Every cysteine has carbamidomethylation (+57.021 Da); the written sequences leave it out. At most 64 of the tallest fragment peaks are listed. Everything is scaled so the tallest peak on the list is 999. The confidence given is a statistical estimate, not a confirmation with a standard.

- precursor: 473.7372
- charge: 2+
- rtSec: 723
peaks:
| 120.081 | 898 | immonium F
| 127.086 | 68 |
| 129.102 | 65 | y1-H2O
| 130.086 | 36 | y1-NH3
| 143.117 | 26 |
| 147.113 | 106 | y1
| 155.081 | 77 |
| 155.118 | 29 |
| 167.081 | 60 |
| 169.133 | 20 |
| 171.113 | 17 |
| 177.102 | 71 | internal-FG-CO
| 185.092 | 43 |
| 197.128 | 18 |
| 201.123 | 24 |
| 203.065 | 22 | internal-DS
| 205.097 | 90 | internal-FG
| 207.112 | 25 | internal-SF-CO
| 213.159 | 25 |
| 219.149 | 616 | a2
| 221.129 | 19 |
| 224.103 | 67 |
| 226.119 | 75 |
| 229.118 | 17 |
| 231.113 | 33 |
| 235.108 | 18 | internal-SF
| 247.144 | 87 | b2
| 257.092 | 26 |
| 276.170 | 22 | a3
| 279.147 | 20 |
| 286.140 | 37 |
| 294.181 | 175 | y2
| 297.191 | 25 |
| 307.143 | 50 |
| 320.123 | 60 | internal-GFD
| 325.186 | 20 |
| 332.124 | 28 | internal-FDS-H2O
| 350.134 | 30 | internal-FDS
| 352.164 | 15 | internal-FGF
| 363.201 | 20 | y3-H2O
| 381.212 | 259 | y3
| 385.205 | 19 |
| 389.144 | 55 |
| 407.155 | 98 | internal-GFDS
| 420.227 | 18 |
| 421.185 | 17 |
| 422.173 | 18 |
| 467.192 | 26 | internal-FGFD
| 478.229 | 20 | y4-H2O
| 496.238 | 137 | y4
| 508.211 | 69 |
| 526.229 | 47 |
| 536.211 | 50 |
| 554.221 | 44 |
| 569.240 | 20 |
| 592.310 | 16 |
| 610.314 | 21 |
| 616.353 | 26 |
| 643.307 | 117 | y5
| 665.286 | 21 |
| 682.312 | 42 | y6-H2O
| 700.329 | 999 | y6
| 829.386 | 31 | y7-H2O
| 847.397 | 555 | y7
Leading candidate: VFGFDSFK - 0.99
Mods: none
Elemental formula: C47H63N9O12
Calculated mass: 945.4596 Da
Mass error: +0.2 ppm
Matched intensity: 79%
Cleavages seen: 7 of 7
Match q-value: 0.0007
Observed mass: 945.460 Da
Order not shown by the fragments: none

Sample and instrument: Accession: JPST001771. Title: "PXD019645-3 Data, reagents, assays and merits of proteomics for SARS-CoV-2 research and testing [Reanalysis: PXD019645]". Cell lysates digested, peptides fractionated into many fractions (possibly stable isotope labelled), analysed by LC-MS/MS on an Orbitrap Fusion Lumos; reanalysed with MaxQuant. Conditions of this sample: material: cells. Proteins were subjected to digestion with trypsin. MS used: Orbitrap Fusion Lumos.